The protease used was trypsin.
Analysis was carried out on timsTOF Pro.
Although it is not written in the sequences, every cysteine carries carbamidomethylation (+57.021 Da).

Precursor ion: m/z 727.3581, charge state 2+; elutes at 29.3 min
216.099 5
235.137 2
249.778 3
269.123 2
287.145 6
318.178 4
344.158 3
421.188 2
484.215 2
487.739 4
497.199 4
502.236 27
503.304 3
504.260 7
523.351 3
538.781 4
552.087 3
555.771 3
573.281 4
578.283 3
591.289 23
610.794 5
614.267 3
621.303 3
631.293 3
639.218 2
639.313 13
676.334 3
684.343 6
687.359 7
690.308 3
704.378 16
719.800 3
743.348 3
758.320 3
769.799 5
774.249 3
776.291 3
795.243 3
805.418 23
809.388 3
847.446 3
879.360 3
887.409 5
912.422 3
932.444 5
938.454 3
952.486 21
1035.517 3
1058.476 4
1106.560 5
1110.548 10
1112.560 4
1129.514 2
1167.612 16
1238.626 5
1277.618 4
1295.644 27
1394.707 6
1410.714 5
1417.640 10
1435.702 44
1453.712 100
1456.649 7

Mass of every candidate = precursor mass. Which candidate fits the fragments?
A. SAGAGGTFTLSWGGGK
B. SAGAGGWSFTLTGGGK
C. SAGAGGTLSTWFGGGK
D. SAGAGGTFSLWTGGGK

A

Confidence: 0.99
Fragment matches: 216.099 -> b3; 269.123 -> b4-18; 318.178 -> y4; 344.158 -> b5; 484.215 -> b7-18; 504.260 -> y5; 573.281 -> y6-18; 591.289 -> y6; 631.293 -> b8-18; 639.313 -> y14-18^2; 687.359 -> y7-17; 704.378 -> y7; 805.418 -> y8; 932.444 -> b11-18; 952.486 -> y9; 1035.517 -> y10-18; 1110.548 -> y11; 1238.626 -> y13; 1277.618 -> y14-18; 1295.644 -> y14; 1453.712 -> parent